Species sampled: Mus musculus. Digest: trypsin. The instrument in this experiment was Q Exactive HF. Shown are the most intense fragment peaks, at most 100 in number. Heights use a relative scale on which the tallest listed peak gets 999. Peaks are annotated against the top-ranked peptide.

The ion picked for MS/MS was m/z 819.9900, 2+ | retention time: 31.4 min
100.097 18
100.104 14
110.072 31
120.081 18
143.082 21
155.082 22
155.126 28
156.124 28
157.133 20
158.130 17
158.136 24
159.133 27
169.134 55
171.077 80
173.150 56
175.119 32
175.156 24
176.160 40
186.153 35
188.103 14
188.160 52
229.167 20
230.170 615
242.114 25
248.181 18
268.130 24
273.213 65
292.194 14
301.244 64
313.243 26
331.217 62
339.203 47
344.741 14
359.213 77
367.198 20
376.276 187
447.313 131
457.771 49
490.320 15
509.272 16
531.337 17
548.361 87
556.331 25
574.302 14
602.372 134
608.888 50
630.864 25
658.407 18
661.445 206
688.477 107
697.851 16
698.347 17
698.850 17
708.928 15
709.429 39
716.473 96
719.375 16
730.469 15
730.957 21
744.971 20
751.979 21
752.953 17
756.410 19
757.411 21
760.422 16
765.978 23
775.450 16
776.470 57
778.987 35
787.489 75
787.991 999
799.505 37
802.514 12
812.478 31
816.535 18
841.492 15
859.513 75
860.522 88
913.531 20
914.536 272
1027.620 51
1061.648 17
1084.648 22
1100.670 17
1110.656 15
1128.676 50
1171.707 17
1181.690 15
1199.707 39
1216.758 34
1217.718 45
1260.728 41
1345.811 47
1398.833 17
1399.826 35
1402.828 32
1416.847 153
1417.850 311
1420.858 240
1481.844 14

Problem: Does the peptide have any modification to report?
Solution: Yes, modified as follows: a TMT 6/10/11-plex tag on the N-terminus, a TMT 6/10/11-plex tag on K2, oxidation on M3 and a TMT 6/10/11-plex tag on K8.

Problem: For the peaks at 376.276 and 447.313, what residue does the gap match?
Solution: The spacing comes out at 71.037. That corresponds to alanine (A), residue mass 71.037.

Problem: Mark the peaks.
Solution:
376.28	y1
447.31	y2
548.36	y3
661.45	y4
776.47	y5
359.21	b1
716.47	b2
531.34	y3-NH3
859.51	y6-CH4SO
799.51	b3-CH4SO
914.54	b4-CH4SO
1027.62	b5-CH4SO
1199.71	b7-CH4SO
331.22	a1
688.48	a2
787.99	prec-CH4SO²⁺
230.17	intact tag

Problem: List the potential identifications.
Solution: (tmt)-EK(tmt)M(ox)DLTAK(tmt)
How sure: high
Next best: none

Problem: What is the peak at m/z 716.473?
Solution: m/z 716.473 is b2: the first 2 residues (EK), charge 1+.